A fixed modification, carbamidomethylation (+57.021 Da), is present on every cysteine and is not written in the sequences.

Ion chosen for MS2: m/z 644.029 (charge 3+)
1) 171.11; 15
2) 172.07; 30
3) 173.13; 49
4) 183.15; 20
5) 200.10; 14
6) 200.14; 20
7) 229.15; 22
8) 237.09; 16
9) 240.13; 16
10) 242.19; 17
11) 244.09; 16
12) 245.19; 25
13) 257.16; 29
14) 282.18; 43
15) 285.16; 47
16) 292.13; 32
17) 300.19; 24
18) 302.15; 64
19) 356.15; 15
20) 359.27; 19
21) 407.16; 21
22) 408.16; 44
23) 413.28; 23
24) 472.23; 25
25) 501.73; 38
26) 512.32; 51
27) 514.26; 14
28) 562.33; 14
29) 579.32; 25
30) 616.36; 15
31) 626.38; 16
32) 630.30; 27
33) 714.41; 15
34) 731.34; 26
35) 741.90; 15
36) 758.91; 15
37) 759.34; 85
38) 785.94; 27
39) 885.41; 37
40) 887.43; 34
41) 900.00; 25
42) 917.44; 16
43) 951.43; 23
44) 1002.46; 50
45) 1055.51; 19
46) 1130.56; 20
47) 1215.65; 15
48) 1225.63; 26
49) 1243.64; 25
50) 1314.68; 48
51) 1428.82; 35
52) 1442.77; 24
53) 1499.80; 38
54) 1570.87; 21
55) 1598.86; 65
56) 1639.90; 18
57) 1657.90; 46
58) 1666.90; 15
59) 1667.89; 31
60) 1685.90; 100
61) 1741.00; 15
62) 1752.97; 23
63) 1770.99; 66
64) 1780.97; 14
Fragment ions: 245.19: y2 +IL | 472.23: b5 | 630.30: b7 +SA | 759.34: b8 +E | 887.43: b9 +K | 1002.46: b10 +D | 501.73: b10(2+) | 1130.56: b11 +K | 1243.64: b12 +L | 1314.68: b13 +A | 1442.77: b14 +K | 1499.80: b15 +G | 1598.86: b16 +V | 1685.90: b17 +S | 900.00: b18(2+) +I | 413.28: y4-H2O | 300.19: y6-NH3(2+) | 1225.63: b12-H2O | 741.90: b15-NH3(2+) | 1667.89: b17-H2O | 1780.97: b18-H2O | 731.34: a8 | 1215.65: a12 | 1570.87: a16 | 1657.90: a17 | 200.14: int(AK) | 242.19: int(KL) | 257.16: int(AKG)
Likeliest peptide: GGSNRSAEKDKLAKGVSIL (99%)
PTMs: none
Intensity explained: 50%
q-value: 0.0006
Protein's organism: Caenorhabditis elegans
Order not shown by the fragments: G1-R5, S6-A7

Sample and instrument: The analysed material came from Caenorhabditis elegans. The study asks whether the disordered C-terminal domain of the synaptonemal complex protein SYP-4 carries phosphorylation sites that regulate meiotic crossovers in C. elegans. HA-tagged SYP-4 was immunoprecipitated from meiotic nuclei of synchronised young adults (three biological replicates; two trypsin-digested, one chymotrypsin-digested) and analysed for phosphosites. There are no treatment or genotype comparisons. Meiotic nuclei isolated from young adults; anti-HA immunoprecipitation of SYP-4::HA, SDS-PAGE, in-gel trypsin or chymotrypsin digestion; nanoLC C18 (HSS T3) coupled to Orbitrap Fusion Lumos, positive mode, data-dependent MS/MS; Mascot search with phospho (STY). Sample details: strain: syp-4::ha(ie29); gfp::cosa-1(meIs8); genotype: HA-tagged SYP-4, GFP-tagged COSA-1; material: meiotic nuclei from germline; time: young adult (48 hours after L1); medium: peptone-enriched nematode growth medium with E. coli OP50; treatment: bait: anti-HA antibody (SYP-4::HA); extract: anti-HA immunoprecipitation, in-gel digestion. Proteolytic enzyme: chymotrypsin.